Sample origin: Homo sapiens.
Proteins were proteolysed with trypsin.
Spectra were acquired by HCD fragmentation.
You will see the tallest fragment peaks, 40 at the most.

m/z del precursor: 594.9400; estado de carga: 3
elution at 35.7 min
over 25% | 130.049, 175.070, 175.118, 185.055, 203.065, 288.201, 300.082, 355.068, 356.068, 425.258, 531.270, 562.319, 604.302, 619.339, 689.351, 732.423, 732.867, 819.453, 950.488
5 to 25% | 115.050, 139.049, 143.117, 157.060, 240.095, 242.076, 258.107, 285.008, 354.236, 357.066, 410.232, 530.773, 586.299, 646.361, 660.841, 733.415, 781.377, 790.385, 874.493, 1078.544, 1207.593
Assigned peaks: 175.070 -> a2, 175.118 -> y1, 185.055 -> b2-H2O, 203.065 -> b2, 240.095 -> int EQ-H2O, 258.107 -> int EQ, 288.201 -> y2, 300.082 -> b3-H2O, 410.232 -> y7++, 425.258 -> y3, 530.773 -> y9-H2O++, 531.270 -> y9-NH3++, 562.319 -> y4, 604.302 -> y10++, 619.339 -> y5, 660.841 -> y11++, 689.351 -> y12++, 732.423 -> y6, 732.867 -> y13++, 781.377 -> y14-H2O++, 790.385 -> y14++, 819.453 -> y7, 950.488 -> y8, 1078.544 -> y9, 1207.593 -> y10
Call: DSDSGLEQMSIGHHIR picked at isotope +1
Match confidence: very likely, 90%
Modified residues: none | Elemental formula: C72H116N24O27S | Share of listed intensity explained: 77% | Bond coverage: 14 of 15 | Neutral mass: 1781.798 Da (M+1 peak) | Residues the ladder does not order: D1-S2